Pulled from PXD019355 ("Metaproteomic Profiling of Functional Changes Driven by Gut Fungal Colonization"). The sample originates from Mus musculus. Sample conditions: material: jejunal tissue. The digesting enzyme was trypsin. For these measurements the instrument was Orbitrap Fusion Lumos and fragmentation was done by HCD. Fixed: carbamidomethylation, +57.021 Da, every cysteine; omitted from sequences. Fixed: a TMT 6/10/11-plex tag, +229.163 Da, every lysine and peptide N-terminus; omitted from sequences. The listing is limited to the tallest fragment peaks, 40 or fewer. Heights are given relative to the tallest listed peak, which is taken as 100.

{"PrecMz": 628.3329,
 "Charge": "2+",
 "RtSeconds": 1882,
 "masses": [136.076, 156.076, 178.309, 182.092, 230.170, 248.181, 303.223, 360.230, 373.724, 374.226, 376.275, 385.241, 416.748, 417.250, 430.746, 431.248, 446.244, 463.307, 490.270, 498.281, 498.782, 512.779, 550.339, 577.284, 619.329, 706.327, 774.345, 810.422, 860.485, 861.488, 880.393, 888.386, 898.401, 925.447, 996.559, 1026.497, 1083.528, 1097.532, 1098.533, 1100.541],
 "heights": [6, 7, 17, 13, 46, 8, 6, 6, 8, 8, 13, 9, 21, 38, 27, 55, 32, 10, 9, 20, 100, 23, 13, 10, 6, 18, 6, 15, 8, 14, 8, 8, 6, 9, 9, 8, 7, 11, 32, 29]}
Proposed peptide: TDMESSK (99%)
PTMs: only the fixed ones
Formula: C46[13C]8H92N10[15N]2O19S
Intensity explained: 27%
Bond coverage: 6 of 6
Organism: Mus musculus
Residues the ladder does not order: none
Identified fragments: intact tag 230.170, b2+ 446.244, b4+ 706.327, y5+ 810.422, y1+ 376.275, y3+ 550.339, b3+ 577.284, y2+ 463.307, y6+ 925.447, b6+ 880.393, p-H2O++ 619.329, a1+ 303.223